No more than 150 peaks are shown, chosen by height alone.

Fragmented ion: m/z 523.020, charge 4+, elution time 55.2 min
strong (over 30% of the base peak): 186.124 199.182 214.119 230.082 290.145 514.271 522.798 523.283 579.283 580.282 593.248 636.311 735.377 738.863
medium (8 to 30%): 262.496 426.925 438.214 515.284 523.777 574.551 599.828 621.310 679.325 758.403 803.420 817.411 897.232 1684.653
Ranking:
  NVVNSVDYVEHAKEETKK | 60%
  another sequence or form | 40%
Observed mass: 2088.051 Da
Identified fragments:
a2: 186.124
y12++: 738.863
b2: 214.119
b5: 514.271
y10++: 599.828

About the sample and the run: Sampled organism(s): Mus musculus. Peptides were generated by digestion with trypsin. The instrument in this experiment was Orbitrap Exploris 480; ions were fragmented by HCD.